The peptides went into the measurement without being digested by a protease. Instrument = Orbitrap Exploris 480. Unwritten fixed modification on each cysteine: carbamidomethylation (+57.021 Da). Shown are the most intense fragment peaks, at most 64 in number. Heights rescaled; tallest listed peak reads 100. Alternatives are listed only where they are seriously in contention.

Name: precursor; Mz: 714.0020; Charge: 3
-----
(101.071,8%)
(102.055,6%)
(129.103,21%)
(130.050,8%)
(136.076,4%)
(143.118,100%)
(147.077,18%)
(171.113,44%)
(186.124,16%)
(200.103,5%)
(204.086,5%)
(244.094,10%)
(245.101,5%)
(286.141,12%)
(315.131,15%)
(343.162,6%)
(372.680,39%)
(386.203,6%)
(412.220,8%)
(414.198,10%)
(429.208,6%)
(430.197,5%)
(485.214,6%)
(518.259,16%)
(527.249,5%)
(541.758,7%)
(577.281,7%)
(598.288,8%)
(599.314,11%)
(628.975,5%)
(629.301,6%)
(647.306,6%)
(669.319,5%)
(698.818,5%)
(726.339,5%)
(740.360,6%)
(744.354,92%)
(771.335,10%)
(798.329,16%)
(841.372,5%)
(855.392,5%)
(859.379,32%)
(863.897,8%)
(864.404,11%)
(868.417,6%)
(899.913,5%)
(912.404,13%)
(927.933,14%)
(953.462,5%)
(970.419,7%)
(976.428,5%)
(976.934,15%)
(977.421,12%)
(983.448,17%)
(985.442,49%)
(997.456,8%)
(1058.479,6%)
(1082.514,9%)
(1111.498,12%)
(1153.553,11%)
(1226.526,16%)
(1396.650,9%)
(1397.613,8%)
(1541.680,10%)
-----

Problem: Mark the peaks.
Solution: y1 +Q = 147.08 | y5 = 518.26 | y6 +E = 647.31 | y7 +P = 744.35 | y7++ = 372.68 | y8 +D = 859.38 | y8++ = 430.20 | y10 +AQ = 1058.48 | y15 = 1541.68 | y15++ = 771.34 | y17++ +GK = 863.90 | y19++ +GA = 927.93 | y20++ +D = 985.44 | b2 +AV = 171.11 | b3 +D = 286.14 | b4 +G = 343.16 | b5 +A = 414.20 | b7 +GK = 599.31 | b11 = 953.46 | b12 +E = 1082.51 | b12++ = 541.76 | b13 +A = 1153.55 | b13++ = 577.28 | b15 +QD = 1396.65 | b15++ = 698.82 | b21++ = 997.46 | y1-NH3 = 130.05 | y3-H2O = 315.13 | y6-H2O = 629.30 | y7-H2O = 726.34 | y8-H2O = 841.37 | y9-NH3 = 970.42 | y9-H2O++ = 485.21 | y17-NH3++ = 855.39 | y20-H2O++ = 976.43 | y20-NH3++ = 976.93 | a2 = 143.12 | a5 = 386.20 | internal GK = 186.12 | internal AQ = 200.10 | internal QD = 244.09 | internal PEGK = 412.22 | internal PEGKGE = 598.29 | immonium Q = 101.07 | immonium E = 102.06 | y17++ isotope = 864.40

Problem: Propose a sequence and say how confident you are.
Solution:
  AVDGAGKPGAEEAQDPEGKGEQ, very high

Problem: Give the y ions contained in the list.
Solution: y1, y5, y6, y7, y8, y10, y15, y17, y19 and y20.

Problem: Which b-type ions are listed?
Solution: b2, b3, b4, b5, b7, b11, b12, b13, b15 and b21.

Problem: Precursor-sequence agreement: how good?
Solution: From the calculated m/z, 713.9978, an error of +5.9 ppm follows.

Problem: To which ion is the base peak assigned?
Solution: The peak at m/z 143.118 is the ion a2, which here means the first 2 residues (AV), charge 1+, minus CO.